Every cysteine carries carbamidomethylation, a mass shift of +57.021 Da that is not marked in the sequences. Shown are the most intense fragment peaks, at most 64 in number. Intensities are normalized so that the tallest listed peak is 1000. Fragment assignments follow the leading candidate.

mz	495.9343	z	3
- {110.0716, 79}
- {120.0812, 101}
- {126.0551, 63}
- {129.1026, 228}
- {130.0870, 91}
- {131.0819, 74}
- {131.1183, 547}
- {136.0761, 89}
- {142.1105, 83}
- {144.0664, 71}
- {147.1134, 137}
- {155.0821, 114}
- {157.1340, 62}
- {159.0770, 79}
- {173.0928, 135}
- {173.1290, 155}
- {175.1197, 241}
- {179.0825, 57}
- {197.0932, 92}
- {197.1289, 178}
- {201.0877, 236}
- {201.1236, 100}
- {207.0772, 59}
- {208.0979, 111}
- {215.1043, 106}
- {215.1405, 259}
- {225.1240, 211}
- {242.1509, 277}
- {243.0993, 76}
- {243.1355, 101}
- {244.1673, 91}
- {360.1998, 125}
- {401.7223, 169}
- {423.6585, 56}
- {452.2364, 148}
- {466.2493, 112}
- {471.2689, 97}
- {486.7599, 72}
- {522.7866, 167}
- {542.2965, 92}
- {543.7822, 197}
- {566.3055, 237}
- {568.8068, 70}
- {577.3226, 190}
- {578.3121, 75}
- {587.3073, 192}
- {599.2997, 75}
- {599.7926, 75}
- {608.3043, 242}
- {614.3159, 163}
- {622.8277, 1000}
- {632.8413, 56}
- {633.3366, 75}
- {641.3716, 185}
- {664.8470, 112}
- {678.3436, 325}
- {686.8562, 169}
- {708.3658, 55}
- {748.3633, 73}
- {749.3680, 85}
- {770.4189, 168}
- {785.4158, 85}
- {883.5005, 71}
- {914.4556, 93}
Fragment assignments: 175.1197 [y_1] | 622.8277 [y_10 2+] | 686.8562 [y_12 2+] | 242.1509 [b_3] | 770.4189 [y_6-H2O] | 614.3159 [y_10-NH3 2+] | 678.3436 [y_12-NH3 2+] | 157.1340 [a_2]
Proposed peptide: LAGVEEVSCLRPR, 90%
Modifications: only the fixed ones | Chemical formula: C62H108N20O20S | Calculated mass: 1484.7769 Da | Precursor mass error: +2.8 ppm | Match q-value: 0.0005 | Protein match: SPOC domain-containing protein 1 (SPOCD1, Q6ZMY3) | Location: 153-165 | Organism: Homo sapiens

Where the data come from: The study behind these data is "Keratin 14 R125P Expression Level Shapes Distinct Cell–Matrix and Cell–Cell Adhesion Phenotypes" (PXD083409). organism=Homo sapiens. Protein cleavage by trypsin. The instrument was Q Exactive HF.